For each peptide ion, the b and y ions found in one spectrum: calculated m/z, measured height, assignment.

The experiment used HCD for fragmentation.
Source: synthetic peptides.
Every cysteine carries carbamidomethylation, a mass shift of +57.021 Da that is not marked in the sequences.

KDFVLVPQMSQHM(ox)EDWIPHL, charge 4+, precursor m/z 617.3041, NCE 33
<peak mz="132.10" i="3"/>[y1] <peak mz="244.13" i="13"/>[b2] <peak mz="269.16" i="23"/>[y2] <peak mz="302.18" i="1"/>[b5++] <peak mz="351.71" i="1"/>[b6++] <peak mz="366.21" i="100"/>[y3] <peak mz="391.20" i="6"/>[b3] <peak mz="479.30" i="4"/>[y4]
<peak mz="490.27" i="23"/>[b4] <peak mz="528.74" i="1"/>[y8++] <peak mz="588.93" i="47"/>[y14+++] <peak mz="597.27" i="2"/>[y9++] <peak mz="603.35" i="77"/>[b5] <peak mz="621.96" i="1"/>[y15+++] <peak mz="661.30" i="1"/>[y10++] <peak mz="665.38" i="4"/>[y5]
<peak mz="702.42" i="33"/>[b6] <peak mz="704.82" i="3"/>[y11++] <peak mz="770.34" i="7"/>[y12++] <peak mz="780.40" i="2"/>[y6] <peak mz="834.37" i="3"/>[y13++] <peak mz="882.90" i="17"/>[y14++] <peak mz="909.45" i="2"/>[y7] <peak mz="927.53" i="1"/>[b8]
<peak mz="1056.48" i="1"/>[y8]

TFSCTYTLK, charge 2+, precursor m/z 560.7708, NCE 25
<peak mz="147.11" i="3"/>[y1] <peak mz="249.12" i="25"/>[b2] <peak mz="260.20" i="2"/>[y2] <peak mz="336.16" i="3"/>[b3] <peak mz="361.24" i="3"/>[y3] <peak mz="393.20" i="1"/>[y6++] <peak mz="436.71" i="3"/>[y7++] <peak mz="510.25" i="7"/>[y8++]
<peak mz="524.31" i="2"/>[y4] <peak mz="625.36" i="6"/>[y5] <peak mz="785.39" i="10"/>[y6] <peak mz="872.42" i="100"/>[y7] <peak mz="974.43" i="1"/>[b8] <peak mz="1019.49" i="4"/>[y8]

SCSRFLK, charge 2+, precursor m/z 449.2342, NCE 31
<peak mz="147.11" i="82"/>[y1] <peak mz="246.11" i="5"/>[b4++] <peak mz="248.07" i="20"/>[b2] <peak mz="260.20" i="10"/>[y2] <peak mz="319.64" i="9"/>[b5++] <peak mz="325.70" i="2"/>[y5++] <peak mz="376.18" i="8"/>[b6++] <peak mz="405.72" i="41"/>[y6++]
<peak mz="407.27" i="3"/>[y3] <peak mz="491.20" i="32"/>[b4] <peak mz="563.37" i="8"/>[y4] <peak mz="638.27" i="57"/>[b5] <peak mz="650.40" i="100"/>[y5] <peak mz="751.36" i="72"/>[b6] <peak mz="810.43" i="19"/>[y6]

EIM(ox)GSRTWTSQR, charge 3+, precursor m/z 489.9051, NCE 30
<peak mz="175.12" i="17"/>[y1] <peak mz="303.18" i="7"/>[y2] <peak mz="390.21" i="10"/>[y3] <peak mz="491.26" i="23"/>[y4] <peak mz="511.26" i="8"/>[y8++] <peak mz="539.77" i="100"/>[y9++] <peak mz="613.29" i="62"/>[y10++] <peak mz="677.34" i="9"/>[y5]
<peak mz="778.38" i="9"/>[y6]

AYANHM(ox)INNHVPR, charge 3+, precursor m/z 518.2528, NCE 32
<peak mz="175.12" i="37"/>[y1] <peak mz="235.11" i="62"/>[b2] <peak mz="254.65" i="19"/>[y4++] <peak mz="272.17" i="100"/>[y2] <peak mz="306.14" i="15"/>[b3] <peak mz="311.67" i="5"/>[y5++] <peak mz="368.70" i="7"/>[y6++] <peak mz="371.24" i="56"/>[y3]
<peak mz="498.76" i="12"/>[y8++] <peak mz="508.30" i="27"/>[y4] <peak mz="567.29" i="52"/>[y9++] <peak mz="622.34" i="23"/>[y5] <peak mz="624.31" i="31"/>[y10++] <peak mz="659.83" i="45"/>[y11++] <peak mz="704.28" i="10"/>[b6] <peak mz="736.38" i="37"/>[y6]
<peak mz="741.36" i="10"/>[y12++] <peak mz="817.37" i="8"/>[b7] <peak mz="849.47" i="29"/>[y7] <peak mz="996.50" i="17"/>[y8] <peak mz="1045.45" i="8"/>[b9]

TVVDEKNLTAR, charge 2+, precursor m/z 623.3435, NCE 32
<peak mz="175.12" i="12"/>[y1] <peak mz="201.12" i="86"/>[b2] <peak mz="246.16" i="6"/>[y2] <peak mz="300.19" i="6"/>[b3] <peak mz="347.20" i="12"/>[y3] <peak mz="351.72" i="7"/>[y6++] <peak mz="415.22" i="6"/>[b4] <peak mz="416.24" i="18"/>[y7++]
<peak mz="460.29" i="13"/>[y4] <peak mz="473.75" i="33"/>[y8++] <peak mz="523.29" i="97"/>[y9++] <peak mz="544.26" i="2"/>[b5] <peak mz="572.82" i="15"/>[y10++] <peak mz="574.33" i="44"/>[y5] <peak mz="702.43" i="42"/>[y6] <peak mz="786.40" i="3"/>[b7]
<peak mz="831.47" i="43"/>[y7] <peak mz="899.48" i="1"/>[b8] <peak mz="946.50" i="93"/>[y8] <peak mz="1045.56" i="100"/>[y9]

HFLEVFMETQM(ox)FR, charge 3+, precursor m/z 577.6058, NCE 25
<peak mz="175.12" i="8"/>[y1] <peak mz="285.13" i="9"/>[b2] <peak mz="299.14" i="2"/>[y4++] <peak mz="322.19" i="17"/>[y2] <peak mz="349.67" i="11"/>[y5++] <peak mz="387.20" i="9"/>[b6++] <peak mz="398.22" i="3"/>[b3] <peak mz="414.19" i="2"/>[y6++]
<peak mz="452.72" i="5"/>[b7++] <peak mz="469.22" i="13"/>[y3] <peak mz="479.71" i="14"/>[y7++] <peak mz="517.24" i="1"/>[b8++] <peak mz="527.26" i="19"/>[b4] <peak mz="553.24" i="10"/>[y8++] <peak mz="567.77" i="4"/>[b9++] <peak mz="597.28" i="26"/>[y4]
<peak mz="626.33" i="83"/>[b5] <peak mz="698.33" i="50"/>[y5] <peak mz="705.32" i="5"/>[b11++] <peak mz="773.40" i="100"/>[b6] <peak mz="827.37" i="45"/>[y6] <peak mz="904.44" i="22"/>[b7] <peak mz="958.41" i="27"/>[y7] <peak mz="1033.48" i="9"/>[b8]
<peak mz="1105.48" i="4"/>[y8]